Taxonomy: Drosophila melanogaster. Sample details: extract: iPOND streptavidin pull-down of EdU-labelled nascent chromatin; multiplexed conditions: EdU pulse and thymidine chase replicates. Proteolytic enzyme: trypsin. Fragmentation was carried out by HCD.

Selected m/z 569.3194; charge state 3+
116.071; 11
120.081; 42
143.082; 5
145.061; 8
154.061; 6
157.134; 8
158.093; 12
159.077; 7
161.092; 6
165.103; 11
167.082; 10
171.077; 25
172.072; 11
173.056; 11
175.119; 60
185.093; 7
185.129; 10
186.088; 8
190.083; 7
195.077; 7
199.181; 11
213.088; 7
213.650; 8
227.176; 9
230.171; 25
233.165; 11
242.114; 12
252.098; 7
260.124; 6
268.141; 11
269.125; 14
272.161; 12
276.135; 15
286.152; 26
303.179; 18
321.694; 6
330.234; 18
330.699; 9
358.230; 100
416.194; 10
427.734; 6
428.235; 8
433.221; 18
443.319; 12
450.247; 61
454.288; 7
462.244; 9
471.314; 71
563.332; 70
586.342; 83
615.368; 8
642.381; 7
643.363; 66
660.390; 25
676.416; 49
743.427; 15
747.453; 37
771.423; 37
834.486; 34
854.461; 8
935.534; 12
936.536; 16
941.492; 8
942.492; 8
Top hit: [+229.1629]-QLDGQTSALLFQR (0.99)
Elemental formula: C72[13C]4H125N20[15N]O23; Monoisotopic mass: 1704.9362 Da; Backbone bonds with an ion: 12 of 12; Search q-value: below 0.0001; Source protein: Methionine--tRNA ligase, mitochondrial (MetRS-m, Q9VFL5); Species: Drosophila melanogaster; Observed mass: 1704.936 Da
Assigned peaks: y1 +R 175.119, y2 +Q 303.179, y3 +F 450.247, y4 +L 563.332, y5 +L 676.416, y6 +A 747.453, y7 +S 834.486, y8 +T 935.534, b1 +[+229.1629]-Q 358.230, b2 +L 471.314, b3 +D 586.342, b4 +G 643.363, b5 +Q 771.423, y1-17 158.093, y2-17 286.152, y3-17 433.221, b2-17 454.288, b6-18 854.461, b7-18 941.492, a1 330.234, a2 443.319, a4 615.368, a5 743.427, internal DG-28 145.061, internal AL-28 157.134, internal SA 159.077, internal DG 173.056, internal AL 185.129, internal GQ 186.088, internal LL-28 199.181, internal LL 227.176, internal TSA-18 242.114, internal TSA 260.124, internal SAL 272.161, internal FQ 276.135, imm F 120.081, cleaved tag 230.171, b7-18+i 942.492